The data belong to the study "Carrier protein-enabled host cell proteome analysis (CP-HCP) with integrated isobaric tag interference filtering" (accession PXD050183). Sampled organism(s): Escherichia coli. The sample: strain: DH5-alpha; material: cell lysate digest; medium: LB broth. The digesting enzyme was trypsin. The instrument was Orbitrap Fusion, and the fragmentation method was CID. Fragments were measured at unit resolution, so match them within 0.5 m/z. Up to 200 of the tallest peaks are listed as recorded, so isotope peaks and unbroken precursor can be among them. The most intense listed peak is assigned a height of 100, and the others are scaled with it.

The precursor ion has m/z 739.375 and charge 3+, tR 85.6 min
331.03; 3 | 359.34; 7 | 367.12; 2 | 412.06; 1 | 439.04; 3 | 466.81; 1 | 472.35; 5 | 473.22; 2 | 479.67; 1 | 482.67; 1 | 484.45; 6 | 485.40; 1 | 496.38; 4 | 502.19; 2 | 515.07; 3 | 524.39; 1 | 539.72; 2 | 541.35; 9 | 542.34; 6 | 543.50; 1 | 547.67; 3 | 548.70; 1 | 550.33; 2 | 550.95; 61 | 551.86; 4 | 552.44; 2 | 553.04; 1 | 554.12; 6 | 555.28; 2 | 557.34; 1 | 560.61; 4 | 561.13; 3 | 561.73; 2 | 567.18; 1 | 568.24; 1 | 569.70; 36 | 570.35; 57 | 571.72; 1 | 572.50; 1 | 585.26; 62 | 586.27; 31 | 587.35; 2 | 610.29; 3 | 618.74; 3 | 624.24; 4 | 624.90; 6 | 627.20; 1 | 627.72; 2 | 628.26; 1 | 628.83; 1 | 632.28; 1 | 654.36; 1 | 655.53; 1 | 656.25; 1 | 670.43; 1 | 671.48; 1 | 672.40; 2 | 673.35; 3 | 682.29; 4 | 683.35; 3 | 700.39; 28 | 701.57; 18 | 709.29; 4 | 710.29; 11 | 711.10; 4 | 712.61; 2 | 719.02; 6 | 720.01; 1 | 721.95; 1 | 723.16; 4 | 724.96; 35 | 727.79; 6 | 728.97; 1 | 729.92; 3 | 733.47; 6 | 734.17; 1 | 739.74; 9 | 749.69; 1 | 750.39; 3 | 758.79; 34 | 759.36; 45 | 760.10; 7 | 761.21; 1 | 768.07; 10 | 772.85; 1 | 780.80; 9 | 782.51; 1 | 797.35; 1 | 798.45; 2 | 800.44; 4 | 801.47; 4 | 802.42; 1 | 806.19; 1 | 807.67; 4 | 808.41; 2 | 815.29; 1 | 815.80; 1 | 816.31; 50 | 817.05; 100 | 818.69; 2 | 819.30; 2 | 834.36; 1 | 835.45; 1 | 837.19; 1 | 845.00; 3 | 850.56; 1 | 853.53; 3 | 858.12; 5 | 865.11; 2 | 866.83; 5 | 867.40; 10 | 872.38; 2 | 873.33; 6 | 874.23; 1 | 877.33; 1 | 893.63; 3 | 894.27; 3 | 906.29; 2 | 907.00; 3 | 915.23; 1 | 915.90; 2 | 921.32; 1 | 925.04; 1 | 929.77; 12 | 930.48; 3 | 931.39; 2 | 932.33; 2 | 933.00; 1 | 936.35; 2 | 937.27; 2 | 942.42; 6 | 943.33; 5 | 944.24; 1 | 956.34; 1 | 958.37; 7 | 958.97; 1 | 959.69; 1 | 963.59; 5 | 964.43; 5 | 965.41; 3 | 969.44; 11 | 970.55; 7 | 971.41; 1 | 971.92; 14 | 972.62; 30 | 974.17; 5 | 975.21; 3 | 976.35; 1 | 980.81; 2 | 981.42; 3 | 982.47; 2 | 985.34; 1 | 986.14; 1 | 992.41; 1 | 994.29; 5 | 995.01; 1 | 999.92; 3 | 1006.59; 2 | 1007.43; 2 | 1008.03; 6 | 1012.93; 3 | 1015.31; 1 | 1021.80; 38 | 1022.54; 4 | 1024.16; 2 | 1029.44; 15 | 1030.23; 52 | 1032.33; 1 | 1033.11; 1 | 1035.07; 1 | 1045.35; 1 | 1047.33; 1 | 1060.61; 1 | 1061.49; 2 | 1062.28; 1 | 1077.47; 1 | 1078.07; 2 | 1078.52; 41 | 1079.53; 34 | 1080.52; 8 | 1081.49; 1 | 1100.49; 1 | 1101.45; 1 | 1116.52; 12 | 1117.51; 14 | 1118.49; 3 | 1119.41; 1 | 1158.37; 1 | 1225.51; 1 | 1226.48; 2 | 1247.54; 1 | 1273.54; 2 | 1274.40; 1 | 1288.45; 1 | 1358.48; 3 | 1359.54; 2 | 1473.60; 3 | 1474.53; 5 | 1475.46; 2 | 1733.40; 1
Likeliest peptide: not identified